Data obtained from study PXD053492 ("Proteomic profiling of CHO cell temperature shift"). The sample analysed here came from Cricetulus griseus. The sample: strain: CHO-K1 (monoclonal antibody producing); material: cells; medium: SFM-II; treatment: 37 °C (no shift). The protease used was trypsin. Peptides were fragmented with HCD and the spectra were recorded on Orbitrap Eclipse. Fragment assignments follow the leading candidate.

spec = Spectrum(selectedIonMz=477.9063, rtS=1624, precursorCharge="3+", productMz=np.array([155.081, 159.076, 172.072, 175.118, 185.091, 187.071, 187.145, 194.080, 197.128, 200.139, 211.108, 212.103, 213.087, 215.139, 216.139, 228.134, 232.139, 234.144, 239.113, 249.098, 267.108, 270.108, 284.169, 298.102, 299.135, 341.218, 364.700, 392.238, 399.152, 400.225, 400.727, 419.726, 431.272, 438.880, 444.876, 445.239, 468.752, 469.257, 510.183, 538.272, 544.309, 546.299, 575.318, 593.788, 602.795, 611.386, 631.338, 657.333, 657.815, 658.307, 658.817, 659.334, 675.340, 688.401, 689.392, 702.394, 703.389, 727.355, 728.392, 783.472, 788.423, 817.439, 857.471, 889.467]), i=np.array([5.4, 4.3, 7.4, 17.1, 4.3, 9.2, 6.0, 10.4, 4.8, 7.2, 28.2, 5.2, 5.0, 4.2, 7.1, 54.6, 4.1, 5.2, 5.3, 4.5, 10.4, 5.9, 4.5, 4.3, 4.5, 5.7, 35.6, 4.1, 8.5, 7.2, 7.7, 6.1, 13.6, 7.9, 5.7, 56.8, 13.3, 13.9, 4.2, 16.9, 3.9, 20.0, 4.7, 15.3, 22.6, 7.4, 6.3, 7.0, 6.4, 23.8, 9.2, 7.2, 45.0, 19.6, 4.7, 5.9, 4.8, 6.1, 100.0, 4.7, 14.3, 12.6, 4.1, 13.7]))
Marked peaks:
159.076: internal EG-CO
175.118: y1
187.071: internal EG
187.145: internal TI-CO
197.128: internal TI-H2O
200.139: a2
211.108: b2-NH3
215.139: internal TI
216.139: y4++
228.134: b2
431.272: y4
445.239: y8++
538.272: y10++
546.299: y5
593.788: y11-H2O++
602.795: y11++
657.333: y6-H2O
657.815: y12-H2O++
658.307: y6-NH3
675.340: y6
788.423: y7
889.467: y8
Hits:
  VQEGETIEDGAKR (prob. 99%)
Mods: none | Chemical formula: C58H98N18O24 | Calculated monoisotopic mass: 1430.7001 Da | Mass error: -2.1 ppm | Matched intensity: 49% | Cleavages seen: 8 of 12 | Order taken from the database: V1-Q2, G4-E5, G10-K12